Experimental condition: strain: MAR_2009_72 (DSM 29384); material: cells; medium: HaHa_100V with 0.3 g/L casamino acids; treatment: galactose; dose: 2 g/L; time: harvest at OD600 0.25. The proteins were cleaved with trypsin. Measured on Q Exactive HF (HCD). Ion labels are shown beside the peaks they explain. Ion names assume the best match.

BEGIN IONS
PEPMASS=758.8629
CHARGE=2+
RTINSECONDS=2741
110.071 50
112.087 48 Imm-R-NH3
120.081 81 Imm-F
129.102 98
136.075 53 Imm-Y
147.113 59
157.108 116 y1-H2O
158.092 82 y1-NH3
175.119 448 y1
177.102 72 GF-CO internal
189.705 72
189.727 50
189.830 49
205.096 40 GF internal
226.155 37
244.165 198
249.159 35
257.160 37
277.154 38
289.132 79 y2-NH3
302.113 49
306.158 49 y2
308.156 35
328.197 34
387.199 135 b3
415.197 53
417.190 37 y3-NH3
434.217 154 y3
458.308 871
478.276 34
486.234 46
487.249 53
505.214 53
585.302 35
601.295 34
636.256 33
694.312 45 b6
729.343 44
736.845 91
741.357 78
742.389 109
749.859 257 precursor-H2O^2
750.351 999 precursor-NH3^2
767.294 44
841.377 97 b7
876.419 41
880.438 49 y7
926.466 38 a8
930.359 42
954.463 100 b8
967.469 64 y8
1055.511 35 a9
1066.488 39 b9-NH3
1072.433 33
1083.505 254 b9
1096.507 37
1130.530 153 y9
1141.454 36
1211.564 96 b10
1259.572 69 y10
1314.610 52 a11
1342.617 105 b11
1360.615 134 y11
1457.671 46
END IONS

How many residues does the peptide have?
Residue count: 12.

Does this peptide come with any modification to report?
No, there is none to report.

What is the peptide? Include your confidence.
RTEYSGFLEQMR 0.99

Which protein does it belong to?
Zinc-dependent metalloprotease (SAMN05192540_0497, A0A1H4JPF0, Maribacter dokdonensis), residues 673 to 684 (shared; other genes: 1).

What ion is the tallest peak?
You are looking at precursor-NH3^2 at m/z 750.351, which corresponds to the whole peptide after loss of ammonia.